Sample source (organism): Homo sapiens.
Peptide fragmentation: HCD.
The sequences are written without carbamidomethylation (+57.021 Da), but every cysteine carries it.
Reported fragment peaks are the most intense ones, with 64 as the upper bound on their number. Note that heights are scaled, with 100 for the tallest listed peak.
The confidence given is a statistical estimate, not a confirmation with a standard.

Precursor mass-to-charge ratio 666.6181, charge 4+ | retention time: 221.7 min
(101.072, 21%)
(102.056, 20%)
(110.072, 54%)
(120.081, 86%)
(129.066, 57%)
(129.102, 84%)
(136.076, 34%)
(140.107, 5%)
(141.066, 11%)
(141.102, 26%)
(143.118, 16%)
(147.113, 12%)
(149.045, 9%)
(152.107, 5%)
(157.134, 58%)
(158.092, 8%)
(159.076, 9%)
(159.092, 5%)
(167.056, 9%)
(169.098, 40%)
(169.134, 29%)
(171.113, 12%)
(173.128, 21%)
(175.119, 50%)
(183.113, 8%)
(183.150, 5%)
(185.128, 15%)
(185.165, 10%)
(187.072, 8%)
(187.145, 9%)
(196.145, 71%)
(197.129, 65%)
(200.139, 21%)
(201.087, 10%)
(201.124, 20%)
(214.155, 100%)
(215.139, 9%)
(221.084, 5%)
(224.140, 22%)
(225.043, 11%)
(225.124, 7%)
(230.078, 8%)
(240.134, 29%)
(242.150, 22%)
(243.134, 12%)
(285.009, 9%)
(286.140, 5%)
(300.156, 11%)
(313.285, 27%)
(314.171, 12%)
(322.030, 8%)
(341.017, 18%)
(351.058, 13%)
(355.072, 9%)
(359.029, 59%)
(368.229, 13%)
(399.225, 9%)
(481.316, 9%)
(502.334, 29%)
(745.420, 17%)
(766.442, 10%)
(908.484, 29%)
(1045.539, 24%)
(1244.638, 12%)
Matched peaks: 175.119: y1, 502.334: y4, 745.420: y6, 908.484: y7, 1045.539: y8, 1244.638: y10, 242.150: b2, 158.092: y1-NH3, 224.140: b2-H2O, 225.124: b2-NH3, 101.072: a1, 214.155: a2, 240.134: int. PAA, 286.140: int. EGV, 300.156: int. LEG, 314.171: int. LAE, 368.229: int. PAAK, 399.225: int. LEGV, 481.316: int. PAAKL, 102.056: imm(E), 110.072: imm(H), 136.076: imm(Y)
Putative IDs:
#1 QIPAAKLEGVLAEVAQHYQDTLIR (90%)
Molecular formula: C119H195N33O36; Calculated monoisotopic mass: 2662.4442 Da; Intensity explained: 37%; From protein: Ras GTPase-activating-like protein IQGAP1 (IQGAP1, P46940); Neutral mass: 2662.443 Da; Residues the ladder does not order: Q1-I2, P3-V14, A15-Q16, Q19-D20, T21-I23